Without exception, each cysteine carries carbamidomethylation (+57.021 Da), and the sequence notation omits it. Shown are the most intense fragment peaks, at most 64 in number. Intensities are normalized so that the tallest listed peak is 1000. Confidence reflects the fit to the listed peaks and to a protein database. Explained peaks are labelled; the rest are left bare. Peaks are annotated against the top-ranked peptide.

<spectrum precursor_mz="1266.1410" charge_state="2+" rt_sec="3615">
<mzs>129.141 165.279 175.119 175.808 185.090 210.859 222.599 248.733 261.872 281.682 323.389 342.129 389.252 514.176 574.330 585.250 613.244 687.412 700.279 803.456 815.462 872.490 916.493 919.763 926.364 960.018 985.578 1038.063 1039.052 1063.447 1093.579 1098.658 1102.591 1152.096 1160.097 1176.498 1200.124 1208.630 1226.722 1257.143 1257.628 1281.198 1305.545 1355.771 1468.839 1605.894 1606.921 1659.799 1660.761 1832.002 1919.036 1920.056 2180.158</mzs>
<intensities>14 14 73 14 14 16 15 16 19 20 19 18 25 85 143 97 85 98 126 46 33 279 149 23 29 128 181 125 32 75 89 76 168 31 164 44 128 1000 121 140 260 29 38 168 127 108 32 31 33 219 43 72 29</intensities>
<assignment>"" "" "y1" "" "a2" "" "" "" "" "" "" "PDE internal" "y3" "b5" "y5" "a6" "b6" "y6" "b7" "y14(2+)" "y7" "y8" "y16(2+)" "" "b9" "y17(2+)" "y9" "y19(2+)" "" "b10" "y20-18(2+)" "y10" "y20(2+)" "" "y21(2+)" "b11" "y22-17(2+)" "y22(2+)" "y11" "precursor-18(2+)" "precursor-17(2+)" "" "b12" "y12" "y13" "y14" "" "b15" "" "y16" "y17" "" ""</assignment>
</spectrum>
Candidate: DPDEGVSPEHLEQLLGQLGQTLR
Est. probability: 99%
Alternatives: n/a
Elemental formula: C108H175N31O39; Precursor mass error: +0.4 ppm; Intensity explained: 92%; Backbone bonds with an ion: 19 of 22; From protein: Codanin-1 (CDAN1, Q8IWY9); Position in protein: 1043-1065; Species: Homo sapiens; Observed mass: 2530.267 Da; Order taken from the database: P8-E9, G19-Q20, T21-L22

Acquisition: The biological source of the sample is Homo sapiens. Proteins were digested with trypsin. MS2 fragmentation method: HCD.